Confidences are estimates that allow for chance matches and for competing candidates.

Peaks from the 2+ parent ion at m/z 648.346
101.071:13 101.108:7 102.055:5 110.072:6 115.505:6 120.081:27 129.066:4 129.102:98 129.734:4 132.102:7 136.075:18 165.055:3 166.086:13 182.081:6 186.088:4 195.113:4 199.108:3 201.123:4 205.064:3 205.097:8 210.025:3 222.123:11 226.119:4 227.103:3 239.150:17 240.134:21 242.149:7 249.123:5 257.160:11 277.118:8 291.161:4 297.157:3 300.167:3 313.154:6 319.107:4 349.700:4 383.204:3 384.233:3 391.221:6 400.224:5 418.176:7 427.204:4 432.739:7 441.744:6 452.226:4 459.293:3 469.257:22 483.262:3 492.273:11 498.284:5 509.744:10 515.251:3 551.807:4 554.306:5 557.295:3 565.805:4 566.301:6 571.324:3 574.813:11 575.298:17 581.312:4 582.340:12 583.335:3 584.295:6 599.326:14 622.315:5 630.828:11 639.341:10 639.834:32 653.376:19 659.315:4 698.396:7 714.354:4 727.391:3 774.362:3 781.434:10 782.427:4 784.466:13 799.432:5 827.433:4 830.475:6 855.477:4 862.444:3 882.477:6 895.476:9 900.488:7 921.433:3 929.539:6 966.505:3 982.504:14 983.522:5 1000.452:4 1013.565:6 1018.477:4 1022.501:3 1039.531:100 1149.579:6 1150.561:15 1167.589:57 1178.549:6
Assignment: KQGSNQAIRFF
Match probability: 0.99
Next best: none found
Modified residues: none | Calculated monoisotopic mass: 1294.6782 Da | Explained intensity: 54% | Cleavages seen: 10 of 10 | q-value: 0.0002 | Order not fixed by the main ion series: none
Fragment assignments:
101.071  imm. Q
101.108  a1
120.081  imm. F
166.086  y1
186.088  internal-QG
239.150  b2-H2O
240.134  b2-NH3
249.123  b5-H2O++
257.160  b2
297.157  b3-NH3
313.154  y2
383.204  b4-H2O
391.221  y6++
452.226  y3-NH3
469.257  y3
483.262  b9-H2O++
492.273  b9++
515.251  b5
557.295  b10-NH3++
565.805  b10++
575.298  y10-H2O++
582.340  y4
584.295  y10++
639.341  p-H2O++
639.834  p-NH3++
653.376  y5
714.354  b7
781.434  y6
827.433  b8
895.476  y7
966.505  b9-NH3
982.504  y8
1022.501  y9-NH3
1039.531  y9
1149.579  y10-H2O
1150.561  y10-NH3
1167.589  y10

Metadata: Sampled organism(s): Homo sapiens. Sample conditions: material: prefrontal cortex, sarkosyl-insoluble filament extract; clinical group: FTLD-TDP type C; extract: sarkosyl-insoluble, chymotrypsin digest; fraction: 2. enzyme=chymotrypsin. The fragmentation method was HCD, and the measurements were made on Q Exactive Plus.